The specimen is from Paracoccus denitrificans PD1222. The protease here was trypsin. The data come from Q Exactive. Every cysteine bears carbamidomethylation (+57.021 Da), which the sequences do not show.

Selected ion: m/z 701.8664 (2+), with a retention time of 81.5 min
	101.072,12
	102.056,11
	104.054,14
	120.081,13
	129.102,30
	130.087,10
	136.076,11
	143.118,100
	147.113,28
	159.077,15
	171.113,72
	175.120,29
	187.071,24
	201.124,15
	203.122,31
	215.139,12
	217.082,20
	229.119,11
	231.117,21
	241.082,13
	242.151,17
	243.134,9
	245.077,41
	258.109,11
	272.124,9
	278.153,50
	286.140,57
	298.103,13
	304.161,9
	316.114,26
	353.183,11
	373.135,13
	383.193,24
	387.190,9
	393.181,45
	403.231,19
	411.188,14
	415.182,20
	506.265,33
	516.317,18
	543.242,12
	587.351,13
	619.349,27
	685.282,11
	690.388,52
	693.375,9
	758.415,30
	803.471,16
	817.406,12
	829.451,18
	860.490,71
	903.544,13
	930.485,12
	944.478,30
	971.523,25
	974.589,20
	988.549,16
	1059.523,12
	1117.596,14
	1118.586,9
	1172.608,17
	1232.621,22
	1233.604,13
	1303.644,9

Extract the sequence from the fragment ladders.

The precursor has m/z 701.8664 and charge 2+, which gives a neutral mass of 1401.718 Da.

y ladder (C-terminus first), start = water + proton (19.018):
y1 147.113: +128.095 = K
y2 278.153: +131.040 = M
y3 393.181: +115.028 = D
y4 506.265: +113.084 = L/I
y5 619.349: +113.084 = L/I
y6 690.388: +71.039 = A
y7 803.471: +113.083 = L/I
y8 860.490: +57.019 = G
y9 988.549: +128.059 = Q
y10 1117.596: +129.047 = E
y11 1232.621: +115.025 = D
Taking the last y ion from MH+ leaves 170.10 = perhaps A + V, or G + L/I (order unknown)

Start at 1.007 (a proton) and follow the b series from the N-terminus:
b2 171.113: +170.106 = perhaps A + V, or G + L/I (order unknown)
b3 286.140: +115.027 = D
b4 415.182: +129.042 = E
b5 543.242: +128.060 = Q

These singly charged ions give only part of the sequence: (170.106 Da)DEQGLALLDMK. L stands for leucine or isoleucine, which have the same mass.

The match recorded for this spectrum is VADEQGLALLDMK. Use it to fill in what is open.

170.106: VA, 170.106 by calculation
Calculated mass 1401.717 Da; observed 1401.718 Da.

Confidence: 0.99
Fragment annotation:
| m/z | ion |
|---|---|
| 147.113 | y(1) |
| 278.153 | y(2) |
| 393.181 | y(3) |
| 506.265 | y(4) |
| 619.349 | y(5) |
| 690.388 | y(6) |
| 803.471 | y(7) |
| 860.490 | y(8) |
| 988.549 | y(9) |
| 1117.596 | y(10) |
| 1232.621 | y(11) |
| 171.113 | b(2) |
| 286.140 | b(3) |
| 415.182 | b(4) |
| 543.242 | b(5) |
| 129.102 | y(1)-H2O |
| 130.087 | y(1)-NH3 |
| 971.523 | y(9)-NH3 |
| 143.118 | a(2) |
| 387.190 | a(4) |
| 159.077 | internal AD-CO |
| 187.071 | internal AD |
| 201.124 | internal LD-CO |
| 217.082 | internal DE-CO |
| 229.119 | internal LD |
| 242.151 | internal GLA |
| 245.077 | internal DE |
| 258.109 | internal EQ |
| 298.103 | internal ADE-H2O |
| 316.114 | internal ADE |
| 373.135 | internal DEQ |
| 101.072 | imm(Q) |
| 102.056 | imm(E) |
| 104.054 | imm(M) |